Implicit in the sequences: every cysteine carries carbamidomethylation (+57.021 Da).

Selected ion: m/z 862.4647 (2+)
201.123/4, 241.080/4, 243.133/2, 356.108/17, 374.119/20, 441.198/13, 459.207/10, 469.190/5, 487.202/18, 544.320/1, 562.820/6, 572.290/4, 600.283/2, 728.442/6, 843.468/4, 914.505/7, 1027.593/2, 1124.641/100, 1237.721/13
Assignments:
| m/z | ion |
|---|---|
| 544.320 | y6 |
| 728.442 | y8 +AL |
| 843.468 | y9 +D |
| 914.505 | y10 +A |
| 1027.593 | y11 +L |
| 1124.641 | y12 +P |
| 562.820 | y12^2 |
| 1237.721 | y13 +L |
| 374.119 | b3 +EED |
| 487.202 | b4 +I |
| 600.283 | b5 +L |
| 241.080 | b2-H2O |
| 356.108 | b3-H2O |
| 469.190 | b4-H2O |
| 459.207 | a4 |
| 572.290 | a5 |
Hits:
* EEDILPLADALAAGGIR - confident, 99%
Modified residues: none; Molecular formula: C75H126N20O26; Precursor error: -0.2 ppm; Matched intensity: 92%; Cleavages seen: 8 of 16; Order not fixed by the main ion series: E1-D3, A10-L11, A12-R17

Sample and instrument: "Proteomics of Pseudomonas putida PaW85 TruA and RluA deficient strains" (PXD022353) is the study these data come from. Sample origin: Pseudomonas putida KT2440. Sample details: strain: PaW85 (KT2440 isogenic); material: whole cells; genotype: wild type; medium: M9 glucose + casamino acids; time: mid-log phase. The peptides result from digestion with trypsin. The peptides were measured on LTQ Orbitrap XL.